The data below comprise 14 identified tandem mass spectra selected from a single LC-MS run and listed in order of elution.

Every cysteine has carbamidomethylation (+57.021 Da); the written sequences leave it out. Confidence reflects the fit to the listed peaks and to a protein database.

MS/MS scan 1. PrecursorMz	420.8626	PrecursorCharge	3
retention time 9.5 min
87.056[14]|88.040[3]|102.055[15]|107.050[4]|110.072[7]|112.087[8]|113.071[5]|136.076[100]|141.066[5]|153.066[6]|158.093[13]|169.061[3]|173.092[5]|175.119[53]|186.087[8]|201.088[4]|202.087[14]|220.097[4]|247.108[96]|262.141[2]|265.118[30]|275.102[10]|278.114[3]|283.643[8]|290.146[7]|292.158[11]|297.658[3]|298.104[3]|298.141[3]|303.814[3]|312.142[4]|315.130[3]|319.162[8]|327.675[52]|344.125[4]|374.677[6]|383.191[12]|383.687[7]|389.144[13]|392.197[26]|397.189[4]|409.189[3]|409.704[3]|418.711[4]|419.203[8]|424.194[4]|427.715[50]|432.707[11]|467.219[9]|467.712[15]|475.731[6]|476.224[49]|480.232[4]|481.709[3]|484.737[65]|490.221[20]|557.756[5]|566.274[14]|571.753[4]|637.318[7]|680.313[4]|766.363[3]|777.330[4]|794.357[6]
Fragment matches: 175.119 y1, 290.146 y2, 292.158 y4^2, 327.675 y5^2, 392.197 y6^2, 427.715 y7^2, 484.737 y8^2, 566.274 y9^2, 158.093 y1-NH3, 283.643 y4-NH3^2, 637.318 y5-NH3, 319.162 y5-NH3^2, 766.363 y6-NH3, 383.191 y6-H2O^2, 383.687 y6-NH3^2, 418.711 y7-H2O^2, 419.203 y7-NH3^2, 475.731 y8-H2O^2, 476.224 y8-NH3^2, 557.756 y9-NH3^2, 275.102 b2-H2O, 389.144 b3-H2O, 102.055 a1, 265.118 a2, 173.092 AE-CO internal, 186.087 NA internal, 201.088 AE internal, 278.114 YN internal, 315.130 NAE internal, 480.232 AHRD internal, 87.056 immonium N, 88.040 immonium D, 110.072 immonium H, 112.087 immonium R-NH3, 136.076 immonium Y
Likeliest peptide: EYNAEAHRDR [0.99]
Modified residues: none
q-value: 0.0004
Protein's organism: Caenorhabditis elegans
Residues whose order the peaks leave open: H7-R8

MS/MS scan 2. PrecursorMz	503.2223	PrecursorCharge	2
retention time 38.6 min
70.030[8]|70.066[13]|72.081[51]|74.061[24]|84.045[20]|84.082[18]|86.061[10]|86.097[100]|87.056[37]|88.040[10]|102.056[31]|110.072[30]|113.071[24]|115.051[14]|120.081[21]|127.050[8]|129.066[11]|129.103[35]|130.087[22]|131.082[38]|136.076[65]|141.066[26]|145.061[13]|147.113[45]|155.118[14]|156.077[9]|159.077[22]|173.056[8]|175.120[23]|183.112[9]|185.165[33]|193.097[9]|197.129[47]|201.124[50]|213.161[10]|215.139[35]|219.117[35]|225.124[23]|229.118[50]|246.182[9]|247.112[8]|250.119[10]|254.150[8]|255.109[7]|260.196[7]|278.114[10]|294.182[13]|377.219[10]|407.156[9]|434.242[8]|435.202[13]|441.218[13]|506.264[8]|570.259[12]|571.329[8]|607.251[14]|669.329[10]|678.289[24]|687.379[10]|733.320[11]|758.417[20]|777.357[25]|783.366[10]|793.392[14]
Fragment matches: 147.113 y1, 294.182 y2, 441.218 y3, 570.259 y4, 733.320 y5, 159.077 b2, 129.103 y1-H2O, 130.087 y1-NH3, 377.219 y3-CH4SO, 506.264 y4-CH4SO, 669.329 y5-CH4SO, 783.366 y6-CH4SO, 141.066 b2-H2O, 255.109 b3-H2O, 131.082 a2, 407.156 NYE internal, 74.061 immonium T, 84.045 immonium E-H2O, 84.082 immonium K-NH3, 87.056 immonium N, 102.056 immonium E, 120.081 immonium F, 136.076 immonium Y
Likeliest peptide: GTNYEM(+15.99)FK [0.99]
Modified residues: oxidation on M6
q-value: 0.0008
Protein's organism: Caenorhabditis elegans
Residues whose order the peaks leave open: G1-T2

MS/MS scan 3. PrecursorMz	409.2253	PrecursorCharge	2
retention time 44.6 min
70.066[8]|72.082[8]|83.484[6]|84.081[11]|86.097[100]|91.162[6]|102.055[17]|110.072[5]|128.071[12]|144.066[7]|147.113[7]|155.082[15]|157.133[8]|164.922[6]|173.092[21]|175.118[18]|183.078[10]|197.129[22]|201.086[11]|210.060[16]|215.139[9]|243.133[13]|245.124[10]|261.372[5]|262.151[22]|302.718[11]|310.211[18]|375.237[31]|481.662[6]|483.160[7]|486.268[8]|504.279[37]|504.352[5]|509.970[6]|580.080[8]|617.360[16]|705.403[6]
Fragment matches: 175.118 y1, 262.151 y2, 375.237 y3, 504.279 y4, 617.360 y5, 201.086 b2, 245.124 y2-NH3, 486.268 y4-H2O, 183.078 b2-H2O, 102.055 a1, 173.092 a2, 215.139 LE-CO internal, 243.133 LE internal, 86.097 immonium L/I
Likeliest peptide: EALELSR [0.95]
Modified residues: none
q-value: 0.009
Residues whose order the peaks leave open: E1-A2

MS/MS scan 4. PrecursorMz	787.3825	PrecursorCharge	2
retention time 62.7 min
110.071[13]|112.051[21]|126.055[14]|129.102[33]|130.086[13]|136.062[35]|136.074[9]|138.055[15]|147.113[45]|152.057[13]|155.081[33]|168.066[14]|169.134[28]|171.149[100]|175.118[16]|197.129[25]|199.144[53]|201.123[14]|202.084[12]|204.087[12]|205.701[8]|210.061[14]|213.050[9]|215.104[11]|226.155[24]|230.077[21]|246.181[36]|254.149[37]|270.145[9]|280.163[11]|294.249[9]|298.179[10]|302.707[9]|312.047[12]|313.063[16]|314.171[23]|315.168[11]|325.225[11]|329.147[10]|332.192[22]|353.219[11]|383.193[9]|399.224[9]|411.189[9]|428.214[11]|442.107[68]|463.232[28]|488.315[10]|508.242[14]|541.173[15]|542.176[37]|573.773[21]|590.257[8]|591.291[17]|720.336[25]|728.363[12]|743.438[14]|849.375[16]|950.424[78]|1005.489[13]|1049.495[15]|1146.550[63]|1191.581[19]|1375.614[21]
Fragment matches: 147.113 y1, 332.192 y3, 463.232 y4, 591.291 y5, 720.336 y6, 849.375 y7, 950.424 y8, 1049.495 y9, 1146.550 y10, 573.773 y10^2, 1375.614 y12, 199.144 b2, 314.171 b3, 428.214 b4, 129.102 y1-H2O, 130.086 y1-NH3, 201.123 y2-NH3, 315.168 y3-NH3, 411.189 b4-NH3, 508.242 b5-NH3, 171.149 a2, 169.134 PV-CO internal, 197.129 PV internal, 202.084 DN-CO internal, 215.104 VD internal, 230.077 DN internal, 329.147 VDN internal
Likeliest peptide: VVDNPVTEEQMNAK [0.99]
Modified residues: none
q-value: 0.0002
Protein's organism: Caenorhabditis elegans
Residues whose order the peaks leave open: N12-A13

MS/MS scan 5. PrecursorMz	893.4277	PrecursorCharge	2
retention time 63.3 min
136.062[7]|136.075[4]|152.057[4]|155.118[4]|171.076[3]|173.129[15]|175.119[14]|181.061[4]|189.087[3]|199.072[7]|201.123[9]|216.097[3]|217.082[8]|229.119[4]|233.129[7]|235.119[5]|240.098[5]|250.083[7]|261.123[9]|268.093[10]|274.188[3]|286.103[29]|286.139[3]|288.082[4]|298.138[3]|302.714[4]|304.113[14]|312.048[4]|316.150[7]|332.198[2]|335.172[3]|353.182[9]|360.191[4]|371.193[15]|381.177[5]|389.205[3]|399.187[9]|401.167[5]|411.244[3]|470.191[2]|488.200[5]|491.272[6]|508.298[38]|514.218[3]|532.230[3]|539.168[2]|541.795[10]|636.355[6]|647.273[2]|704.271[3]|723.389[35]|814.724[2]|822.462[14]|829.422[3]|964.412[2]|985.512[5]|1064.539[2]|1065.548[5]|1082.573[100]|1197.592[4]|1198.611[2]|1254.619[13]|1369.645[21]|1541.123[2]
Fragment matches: 175.119 y1, 274.188 y2, 411.244 y3, 508.298 y4, 636.355 y5, 723.389 y6, 822.462 y7, 985.512 y8, 1082.573 y9, 541.795 y9^2, 1197.592 y10, 1254.619 y11, 1369.645 y12, 217.082 b2, 304.113 b3, 532.230 b5, 704.271 b7, 491.272 y4-NH3, 1065.548 y9-NH3, 199.072 b2-H2O, 286.103 b3-H2O, 399.187 b4-H2O, 514.218 b5-H2O, 189.087 a2, 173.129 SI-CO internal, 201.123 SI internal, 216.097 SQ internal, 229.119 ID internal, 233.129 PY-CO internal, 235.119 PH internal, 261.123 PY internal, 286.139 IDG internal, 288.082 DGD internal, 298.138 SID-H2O internal, 316.150 SID internal, 360.191 PYV internal, 401.167 IDGD internal, 136.075 immonium Y
Likeliest peptide: ESSIDGDPYVSQPHVR [0.99]
Modified residues: none
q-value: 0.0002
Protein's organism: Caenorhabditis elegans
Residues whose order the peaks leave open: E1-S2

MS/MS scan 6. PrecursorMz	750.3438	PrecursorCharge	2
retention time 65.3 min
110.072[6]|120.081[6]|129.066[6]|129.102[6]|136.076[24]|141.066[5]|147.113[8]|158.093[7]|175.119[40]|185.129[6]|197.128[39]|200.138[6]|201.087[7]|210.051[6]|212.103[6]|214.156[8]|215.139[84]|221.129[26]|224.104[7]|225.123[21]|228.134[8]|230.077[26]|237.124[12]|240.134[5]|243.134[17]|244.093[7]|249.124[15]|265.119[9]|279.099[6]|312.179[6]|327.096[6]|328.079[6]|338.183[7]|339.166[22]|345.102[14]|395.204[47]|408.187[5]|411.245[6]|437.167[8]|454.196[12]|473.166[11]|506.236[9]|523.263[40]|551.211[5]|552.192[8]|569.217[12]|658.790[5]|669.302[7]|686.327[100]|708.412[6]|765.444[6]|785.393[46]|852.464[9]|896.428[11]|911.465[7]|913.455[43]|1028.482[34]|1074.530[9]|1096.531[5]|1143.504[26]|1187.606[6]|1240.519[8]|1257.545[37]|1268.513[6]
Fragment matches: 175.119 y1, 338.183 y2, 395.204 y3, 523.263 y4, 686.327 y5, 785.393 y6, 913.455 y7, 1028.482 y8, 1143.504 y9, 1257.545 y10, 243.134 b2, 158.093 y1-NH3, 506.236 y4-NH3, 669.302 y5-NH3, 896.428 y7-NH3, 1240.519 y10-NH3, 225.123 b2-H2O, 339.166 b3-H2O, 454.196 b4-H2O, 569.217 b5-H2O, 215.139 a2, 200.138 LN-CO internal, 228.134 LN internal, 230.077 ND internal, 244.093 DQ internal, 345.102 NDD internal, 473.166 NDDQ internal, 136.076 immonium Y
Likeliest peptide: ELNDDQVYQGYR [0.99]
Modified residues: none
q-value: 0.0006
Protein's organism: Caenorhabditis elegans
Residues whose order the peaks leave open: E1-L2

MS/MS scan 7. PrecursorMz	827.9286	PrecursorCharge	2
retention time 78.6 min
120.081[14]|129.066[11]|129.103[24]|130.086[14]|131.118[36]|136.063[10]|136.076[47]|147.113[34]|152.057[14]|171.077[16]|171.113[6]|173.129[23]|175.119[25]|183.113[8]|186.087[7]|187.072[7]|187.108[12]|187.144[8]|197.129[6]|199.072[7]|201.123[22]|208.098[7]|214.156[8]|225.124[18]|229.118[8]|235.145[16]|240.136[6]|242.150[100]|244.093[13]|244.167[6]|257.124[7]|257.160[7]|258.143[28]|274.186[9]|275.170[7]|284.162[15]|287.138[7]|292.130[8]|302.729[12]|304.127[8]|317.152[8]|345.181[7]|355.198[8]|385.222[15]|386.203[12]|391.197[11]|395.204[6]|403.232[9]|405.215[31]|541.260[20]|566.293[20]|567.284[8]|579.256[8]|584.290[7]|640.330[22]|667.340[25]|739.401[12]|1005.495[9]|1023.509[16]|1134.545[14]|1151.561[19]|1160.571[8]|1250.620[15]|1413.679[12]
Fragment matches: 147.113 y1, 275.170 y2, 403.232 y3, 566.293 y4, 667.340 y5, 1023.509 y8, 1151.561 y9, 1250.620 y10, 1413.679 y11, 242.150 b2, 405.215 b3, 129.103 y1-H2O, 130.086 y1-NH3, 257.160 y2-H2O, 258.143 y2-NH3, 385.222 y3-H2O, 386.203 y3-NH3, 1005.495 y8-H2O, 1134.545 y9-NH3, 567.284 y9-H2O^2, 225.124 b2-NH3, 214.156 a2, 244.093 QD internal, 257.124 QQ internal, 292.130 QY internal, 391.197 QYV internal, 136.076 immonium Y
Likeliest peptide: LQYVQDQITYQQK [0.99]
Modified residues: none
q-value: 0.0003
Protein's organism: Caenorhabditis elegans
Residues whose order the peaks leave open: L1-Q2, D6-I8

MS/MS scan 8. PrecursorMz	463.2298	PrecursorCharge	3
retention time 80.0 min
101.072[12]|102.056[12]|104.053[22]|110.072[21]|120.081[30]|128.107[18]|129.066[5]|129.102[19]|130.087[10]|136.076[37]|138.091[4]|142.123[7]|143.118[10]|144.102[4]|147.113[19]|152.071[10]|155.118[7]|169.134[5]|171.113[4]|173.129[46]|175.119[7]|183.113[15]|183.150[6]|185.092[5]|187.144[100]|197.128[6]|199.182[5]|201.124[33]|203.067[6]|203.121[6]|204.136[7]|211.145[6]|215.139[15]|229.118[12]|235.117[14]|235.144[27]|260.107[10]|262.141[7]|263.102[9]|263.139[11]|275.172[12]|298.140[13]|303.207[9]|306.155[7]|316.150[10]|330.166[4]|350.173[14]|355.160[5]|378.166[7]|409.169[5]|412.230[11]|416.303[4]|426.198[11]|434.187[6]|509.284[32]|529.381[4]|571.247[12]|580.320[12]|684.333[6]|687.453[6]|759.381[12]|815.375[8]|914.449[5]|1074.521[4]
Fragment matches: 147.113 y1, 262.141 y2, 434.187 y4, 571.247 y5, 684.333 y6, 815.375 y7, 914.449 y8, 215.139 b2, 129.102 y1-H2O, 130.087 y1-NH3, 197.128 b2-H2O, 187.144 a2, 260.107 GAM internal, 104.053 immonium M, 110.072 immonium H
Likeliest peptide: TIGAMVMIHGDDK [0.99]
Modified residues: none
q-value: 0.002
Protein's organism: Caenorhabditis elegans
Residues whose order the peaks leave open: T1-I2, G3-M5, G10-D11

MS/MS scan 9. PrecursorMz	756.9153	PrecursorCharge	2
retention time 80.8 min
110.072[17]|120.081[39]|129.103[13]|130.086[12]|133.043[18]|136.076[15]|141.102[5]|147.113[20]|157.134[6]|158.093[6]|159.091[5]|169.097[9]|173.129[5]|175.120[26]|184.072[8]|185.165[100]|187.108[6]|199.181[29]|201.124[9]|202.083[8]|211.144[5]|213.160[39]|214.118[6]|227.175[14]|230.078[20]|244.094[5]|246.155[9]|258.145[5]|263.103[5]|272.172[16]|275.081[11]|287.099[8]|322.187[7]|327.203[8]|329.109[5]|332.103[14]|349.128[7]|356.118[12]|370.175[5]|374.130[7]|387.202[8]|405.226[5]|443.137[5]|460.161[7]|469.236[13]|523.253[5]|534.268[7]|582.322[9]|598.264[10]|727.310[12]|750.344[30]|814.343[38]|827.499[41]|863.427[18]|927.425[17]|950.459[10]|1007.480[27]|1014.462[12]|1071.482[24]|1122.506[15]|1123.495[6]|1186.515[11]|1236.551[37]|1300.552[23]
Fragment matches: 147.113 y1, 827.499 y8, 227.175 b2, 387.202 b3, 129.103 y1-H2O, 130.086 y1-NH3, 199.181 a2, 133.043 immonium C(cam)
Likeliest peptide: LICNGQPASNVLVK [0.90]
Modified residues: only the fixed ones
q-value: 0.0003
Protein's organism: Caenorhabditis elegans
Residues whose order the peaks leave open: N4-Q6, P7-V13
Probably co-isolated: LVNDGSLSEEM(+15.99)FR, 2+, precursor 756.86. Ions: 175.120 y1, 213.160 b2, 322.187 y2, 327.203 b3, 598.264 y4, 727.310 y5, 814.343 y6, 927.425 y7, 1014.462 y8, 1071.482 y9, 1300.552 y11

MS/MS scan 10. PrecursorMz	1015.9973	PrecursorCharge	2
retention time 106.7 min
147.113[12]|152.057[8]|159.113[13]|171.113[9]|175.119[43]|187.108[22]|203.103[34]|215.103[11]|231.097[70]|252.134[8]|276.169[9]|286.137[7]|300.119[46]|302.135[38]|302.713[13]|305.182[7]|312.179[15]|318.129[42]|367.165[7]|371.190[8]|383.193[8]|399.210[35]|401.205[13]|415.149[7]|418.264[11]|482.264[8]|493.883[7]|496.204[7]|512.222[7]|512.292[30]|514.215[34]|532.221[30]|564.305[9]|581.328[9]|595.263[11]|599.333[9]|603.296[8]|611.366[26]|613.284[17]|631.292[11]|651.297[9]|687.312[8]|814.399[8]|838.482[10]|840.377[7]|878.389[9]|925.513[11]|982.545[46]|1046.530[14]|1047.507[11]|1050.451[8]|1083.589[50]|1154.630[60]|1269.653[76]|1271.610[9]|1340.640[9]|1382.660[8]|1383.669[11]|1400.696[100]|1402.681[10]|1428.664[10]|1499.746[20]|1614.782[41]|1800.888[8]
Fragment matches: 175.119 y1, 312.179 y2, 399.210 y3, 512.292 y4, 611.366 y5, 838.482 y7, 925.513 y8, 982.545 y9, 1083.589 y10, 1154.630 y11, 1269.653 y12, 1400.696 y13, 1499.746 y14, 1614.782 y15, 1800.888 y17, 231.097 b2, 318.129 b3, 532.221 b5, 631.292 b6, 1383.669 y13-NH3, 300.119 b3-H2O, 514.215 b5-H2O, 613.284 b6-H2O, 203.103 a2, 603.296 a6, 159.113 SV-CO internal, 187.108 SV internal, 215.103 VD internal, 302.135 SVD internal, 401.205 SVDV internal
Likeliest peptide: TESVDVMDATGSNIVLSHR [0.99]
Modified residues: none
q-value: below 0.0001
Protein's organism: Caenorhabditis elegans
Residues whose order the peaks leave open: T1-E2, N13-I14

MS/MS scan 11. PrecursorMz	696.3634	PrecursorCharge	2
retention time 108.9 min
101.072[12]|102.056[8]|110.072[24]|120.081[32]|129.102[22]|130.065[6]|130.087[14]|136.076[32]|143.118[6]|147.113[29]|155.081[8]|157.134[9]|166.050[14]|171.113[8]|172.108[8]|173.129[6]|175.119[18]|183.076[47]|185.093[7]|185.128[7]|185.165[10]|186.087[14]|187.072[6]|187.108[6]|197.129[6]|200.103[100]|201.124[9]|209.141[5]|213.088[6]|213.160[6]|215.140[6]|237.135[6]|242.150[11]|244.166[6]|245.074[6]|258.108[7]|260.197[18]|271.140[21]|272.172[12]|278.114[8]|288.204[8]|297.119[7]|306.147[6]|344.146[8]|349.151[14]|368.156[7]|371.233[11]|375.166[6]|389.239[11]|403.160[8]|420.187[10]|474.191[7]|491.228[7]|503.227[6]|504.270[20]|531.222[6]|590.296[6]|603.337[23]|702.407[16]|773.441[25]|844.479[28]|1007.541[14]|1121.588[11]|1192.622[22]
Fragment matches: 147.113 y1, 260.197 y2, 389.239 y3, 504.270 y4, 603.337 y5, 702.407 y6, 773.441 y7, 844.479 y8, 1007.541 y9, 1121.588 y10, 1192.622 y11, 200.103 b2, 271.140 b3, 129.102 y1-H2O, 130.087 y1-NH3, 371.233 y3-H2O, 183.076 b2-NH3, 368.156 b4-NH3, 531.222 b5-NH3, 172.108 a2, 143.118 AV-CO internal, 171.113 AV internal, 186.087 AN internal, 242.150 AAV internal, 278.114 NY internal, 306.147 YAA internal, 344.146 VDE internal, 349.151 ANY internal, 420.187 ANYA internal, 101.072 immonium Q, 102.056 immonium E, 136.076 immonium Y
Likeliest peptide: AQANYAAVVDELK [0.99]
Modified residues: none
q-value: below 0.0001
Protein's organism: Caenorhabditis elegans
Residues whose order the peaks leave open: A1-Q2

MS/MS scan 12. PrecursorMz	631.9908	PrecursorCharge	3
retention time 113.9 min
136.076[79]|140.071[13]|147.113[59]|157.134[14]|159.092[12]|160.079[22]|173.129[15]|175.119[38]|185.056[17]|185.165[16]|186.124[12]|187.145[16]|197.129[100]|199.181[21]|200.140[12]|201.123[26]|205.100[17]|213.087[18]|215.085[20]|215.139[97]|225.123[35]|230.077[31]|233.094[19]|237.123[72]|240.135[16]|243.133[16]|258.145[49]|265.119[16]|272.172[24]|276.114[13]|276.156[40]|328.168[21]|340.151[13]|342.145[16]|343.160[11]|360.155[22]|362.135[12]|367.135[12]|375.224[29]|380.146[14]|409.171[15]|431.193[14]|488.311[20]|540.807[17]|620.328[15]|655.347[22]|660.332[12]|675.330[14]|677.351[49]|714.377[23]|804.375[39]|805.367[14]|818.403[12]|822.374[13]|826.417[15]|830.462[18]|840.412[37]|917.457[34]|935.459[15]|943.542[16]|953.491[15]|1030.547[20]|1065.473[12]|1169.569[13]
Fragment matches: 147.113 y1, 276.156 y2, 375.224 y3, 488.311 y4, 830.462 y7, 943.542 y8, 540.807 y9^2, 655.347 y11^2, 826.417 y14^2, 243.133 b2, 258.145 y2-H2O, 225.123 b2-H2O, 340.151 b3-H2O, 215.139 a2, 343.160 LDN internal, 367.135 NDH internal
Likeliest peptide: ELDNINDHLDQVLVEK [0.99]
Modified residues: none
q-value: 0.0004
Protein's organism: Caenorhabditis elegans
Residues whose order the peaks leave open: E1-L2, D3-I5, N6-D7, D10-V12
Probably co-isolated: MTLLEEELER, 2+, precursor 631.82. Ions: 175.119 y1, 233.094 b2, 675.330 y5, 804.375 y6, 917.457 y7, 1030.547 y8

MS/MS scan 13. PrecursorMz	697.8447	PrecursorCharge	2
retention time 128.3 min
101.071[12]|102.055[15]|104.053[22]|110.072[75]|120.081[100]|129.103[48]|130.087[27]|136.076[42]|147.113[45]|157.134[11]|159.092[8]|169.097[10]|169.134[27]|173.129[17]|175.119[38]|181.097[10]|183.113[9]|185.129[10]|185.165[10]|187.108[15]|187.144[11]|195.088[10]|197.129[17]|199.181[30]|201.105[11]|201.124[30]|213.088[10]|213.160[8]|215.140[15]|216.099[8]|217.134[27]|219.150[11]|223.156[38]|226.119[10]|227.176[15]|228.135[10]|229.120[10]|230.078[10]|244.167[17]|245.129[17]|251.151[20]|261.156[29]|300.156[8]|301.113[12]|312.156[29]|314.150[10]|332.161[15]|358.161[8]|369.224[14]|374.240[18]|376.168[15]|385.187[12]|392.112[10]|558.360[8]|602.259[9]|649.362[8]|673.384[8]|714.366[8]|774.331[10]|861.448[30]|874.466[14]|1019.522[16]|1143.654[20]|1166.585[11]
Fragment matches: 147.113 y1, 649.362 y5, 861.448 y7, 1019.522 y9, 1166.585 y10, 376.168 b3, 129.103 y1-H2O, 130.087 y1-NH3, 358.161 b3-H2O, 201.105 a2, 314.150 PFS-H2O internal, 332.161 PFS internal, 602.259 PDFNQ internal, 101.071 immonium Q, 104.053 immonium M, 120.081 immonium F
Likeliest peptide: MPFSAPDFNQLK [0.90]
Modified residues: none
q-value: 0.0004
Protein's organism: Caenorhabditis elegans
Residues whose order the peaks leave open: M1-P2, S4-A5, P6-D7, F8-L11

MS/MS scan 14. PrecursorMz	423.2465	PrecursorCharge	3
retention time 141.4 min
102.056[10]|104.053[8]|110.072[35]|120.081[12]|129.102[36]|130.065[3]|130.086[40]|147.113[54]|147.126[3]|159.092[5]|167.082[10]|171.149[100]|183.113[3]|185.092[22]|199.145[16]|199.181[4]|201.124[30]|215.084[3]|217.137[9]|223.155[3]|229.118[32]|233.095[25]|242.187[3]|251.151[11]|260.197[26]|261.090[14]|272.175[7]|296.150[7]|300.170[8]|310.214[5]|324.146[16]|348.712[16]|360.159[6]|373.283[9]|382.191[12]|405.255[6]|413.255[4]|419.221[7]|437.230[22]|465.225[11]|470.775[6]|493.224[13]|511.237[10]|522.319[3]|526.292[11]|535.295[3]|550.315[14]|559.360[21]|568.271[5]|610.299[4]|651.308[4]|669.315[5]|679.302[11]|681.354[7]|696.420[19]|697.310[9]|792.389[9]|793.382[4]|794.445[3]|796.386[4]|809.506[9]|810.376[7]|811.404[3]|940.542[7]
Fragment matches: 147.113 y1, 260.197 y2, 373.283 y3, 559.360 y4, 696.420 y5, 348.712 y5^2, 809.506 y6, 405.255 y6^2, 940.542 y7, 470.775 y7^2, 535.295 y8^2, 199.145 b2, 129.102 y1-H2O, 130.086 y1-NH3, 242.187 y2-H2O, 526.292 y8-H2O^2, 171.149 a2, 201.124 VE-CO internal, 223.155 LH-CO internal, 229.118 VE internal, 233.095 EM-CO internal, 251.151 LH internal, 261.090 EM internal, 272.175 WL-CO internal, 296.150 HW-CO internal, 300.170 WL internal, 324.146 HW internal, 360.159 VEM internal, 382.191 MLH internal, 413.255 WLL internal, 437.230 LHW internal, 511.237 EMLH internal, 550.315 LHWL internal, 568.271 MLHW internal, 102.056 immonium E, 104.053 immonium M, 110.072 immonium H, 159.092 immonium W
Likeliest peptide: VVEMLHWLLK [0.99]
Modified residues: none
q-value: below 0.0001
Protein's organism: Caenorhabditis elegans
Residues whose order the peaks leave open: none

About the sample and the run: Organisms in this study: Caenorhabditis elegans and Homo sapiens. Proteolysis was carried out with trypsin. Run on Q Exactive HF, fragmented with HCD.